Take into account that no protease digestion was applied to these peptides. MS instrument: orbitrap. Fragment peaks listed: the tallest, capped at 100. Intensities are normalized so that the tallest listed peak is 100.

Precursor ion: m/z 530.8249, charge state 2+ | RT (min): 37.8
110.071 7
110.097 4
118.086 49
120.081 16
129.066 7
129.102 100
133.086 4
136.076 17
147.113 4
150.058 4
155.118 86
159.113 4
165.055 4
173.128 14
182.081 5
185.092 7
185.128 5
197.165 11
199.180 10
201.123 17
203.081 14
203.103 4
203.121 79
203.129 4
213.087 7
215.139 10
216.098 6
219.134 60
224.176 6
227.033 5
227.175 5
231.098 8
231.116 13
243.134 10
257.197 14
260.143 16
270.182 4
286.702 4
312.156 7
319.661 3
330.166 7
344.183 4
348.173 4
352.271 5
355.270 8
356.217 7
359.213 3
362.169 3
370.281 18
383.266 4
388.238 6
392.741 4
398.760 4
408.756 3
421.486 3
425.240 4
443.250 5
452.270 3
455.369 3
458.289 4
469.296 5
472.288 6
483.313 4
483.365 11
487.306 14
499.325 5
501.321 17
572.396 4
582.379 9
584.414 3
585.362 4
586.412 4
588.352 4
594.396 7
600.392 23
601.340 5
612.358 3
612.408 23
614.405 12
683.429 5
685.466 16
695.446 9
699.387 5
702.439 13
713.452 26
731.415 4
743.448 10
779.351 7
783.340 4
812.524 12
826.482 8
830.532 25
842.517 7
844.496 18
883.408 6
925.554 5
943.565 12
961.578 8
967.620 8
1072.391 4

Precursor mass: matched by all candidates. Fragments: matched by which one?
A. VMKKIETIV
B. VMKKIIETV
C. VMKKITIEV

B
The b and y ions that match come to 10 for A, 13 for B and 10 for C.

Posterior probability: 99%
Annotation: 118.086 [y1+]; 201.123 [y2-H2O+]; 203.121 [a2+]; 219.134 [y2+]; 231.116 [b2+]; 330.166 [y3-H2O+]; 344.183 [IET internal]; 348.173 [y3+]; 355.270 [KII internal]; 356.217 [IIE internal]; 359.213 [b3+]; 370.281 [KKI internal]; 388.238 [MKK internal]; 443.250 [y4-H2O+]; 469.296 [b4-H2O+]; 472.288 [b8++]; 483.365 [KKII internal]; 487.306 [b4+]; 501.321 [MKKI internal]; 572.396 [a5+]; 582.379 [b5-H2O+]; 600.392 [b5+]; 702.439 [y6+]; 812.524 [y7-H2O+]; 830.532 [y7+]; 842.517 [b7+]; 925.554 [b8-H2O+]; 943.565 [b8+]; 961.578 [y8+]